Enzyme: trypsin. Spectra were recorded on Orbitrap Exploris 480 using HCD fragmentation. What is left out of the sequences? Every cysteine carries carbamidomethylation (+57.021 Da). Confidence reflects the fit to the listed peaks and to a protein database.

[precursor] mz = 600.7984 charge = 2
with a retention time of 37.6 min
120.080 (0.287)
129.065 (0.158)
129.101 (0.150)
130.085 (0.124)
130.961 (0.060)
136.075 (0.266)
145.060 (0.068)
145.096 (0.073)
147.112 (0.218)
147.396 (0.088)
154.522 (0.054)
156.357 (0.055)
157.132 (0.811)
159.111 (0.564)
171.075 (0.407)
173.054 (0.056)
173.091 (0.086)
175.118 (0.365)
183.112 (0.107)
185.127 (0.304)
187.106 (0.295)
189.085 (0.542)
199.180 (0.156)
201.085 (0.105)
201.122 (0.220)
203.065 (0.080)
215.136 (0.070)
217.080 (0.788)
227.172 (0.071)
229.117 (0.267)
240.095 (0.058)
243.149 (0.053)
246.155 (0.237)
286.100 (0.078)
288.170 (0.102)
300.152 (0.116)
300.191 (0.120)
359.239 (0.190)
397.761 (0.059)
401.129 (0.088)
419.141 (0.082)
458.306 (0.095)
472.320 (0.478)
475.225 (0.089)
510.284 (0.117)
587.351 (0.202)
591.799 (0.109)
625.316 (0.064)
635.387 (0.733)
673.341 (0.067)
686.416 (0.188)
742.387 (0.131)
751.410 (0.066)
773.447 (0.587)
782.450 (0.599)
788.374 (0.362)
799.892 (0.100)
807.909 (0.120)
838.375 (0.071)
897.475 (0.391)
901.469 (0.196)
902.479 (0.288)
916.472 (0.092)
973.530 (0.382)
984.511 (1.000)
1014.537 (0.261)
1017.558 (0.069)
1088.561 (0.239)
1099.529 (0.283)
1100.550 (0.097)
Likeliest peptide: TDSDFYLIAR
Certainty: secure, 99%
Matched intensity: 50%; Bonds covered: 9 of 9; Residues the ladder does not order: none
Peak labels:
F immonium 120.080
Y immonium 136.075
internal IA-CO 157.132
y1 175.118
internal IA 185.127
a2 189.085
internal DS 203.065
b2 217.080
y2 246.155
b3-H2O 286.100
y3 359.239
b4-H2O 401.129
b4 419.141
y4 472.320
parent-H2O++ 591.799
y5 635.387
y6 782.450
y7 897.475
y8 984.511
y9 1099.529